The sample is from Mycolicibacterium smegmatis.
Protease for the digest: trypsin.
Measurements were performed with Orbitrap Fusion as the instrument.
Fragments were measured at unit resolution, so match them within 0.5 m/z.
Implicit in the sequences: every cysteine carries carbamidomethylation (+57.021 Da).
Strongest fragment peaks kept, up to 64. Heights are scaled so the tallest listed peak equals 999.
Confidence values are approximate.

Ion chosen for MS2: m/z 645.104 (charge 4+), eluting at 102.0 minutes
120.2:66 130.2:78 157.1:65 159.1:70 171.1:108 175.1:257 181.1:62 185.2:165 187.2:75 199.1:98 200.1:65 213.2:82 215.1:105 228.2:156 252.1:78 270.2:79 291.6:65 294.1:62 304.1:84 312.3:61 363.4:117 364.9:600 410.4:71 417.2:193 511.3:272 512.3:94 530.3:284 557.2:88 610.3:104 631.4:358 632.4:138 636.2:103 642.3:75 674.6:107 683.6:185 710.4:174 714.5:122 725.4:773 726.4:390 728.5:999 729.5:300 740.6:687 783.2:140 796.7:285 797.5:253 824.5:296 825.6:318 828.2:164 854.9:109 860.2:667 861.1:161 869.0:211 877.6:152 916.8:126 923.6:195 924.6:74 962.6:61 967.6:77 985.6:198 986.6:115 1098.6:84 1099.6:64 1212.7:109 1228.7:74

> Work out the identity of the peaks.
imm F (120.2), y1-H2O (157.1), imm W (159.1), y1 (175.1), b2 (228.2), y2 (304.1), b6++ (363.4), y6++ (364.9), y3 (417.2), b4 (511.3), y4 (530.3), b5 (610.3), y5 (631.4), y5 isotope (632.4), b12-H2O++ (674.6), b12++ (683.6), y6-H2O (710.4), b6 (725.4), b6 isotope (726.4), y6 (728.5), y6 isotope (729.5), b13++ (740.6), b7 (824.5), b15++ (825.6), y15++ (828.2), b16-H2O++ (860.2), y16++ (877.6), b8 (923.6), b8 isotope (924.6), y9-H2O (967.6), y9 (985.6), y9 isotope (986.6), y10 (1098.6), y11 (1212.7), b11 (1228.7)

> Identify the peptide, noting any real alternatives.
RAPWVDVVFGTHNIGSLPTLLER
P(correct): 0.99
Other candidates: none in contention

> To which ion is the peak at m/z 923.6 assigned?
The peak at m/z 923.6 is assigned to b8, which represents the first 8 residues (RAPWVDVV), charge 1+.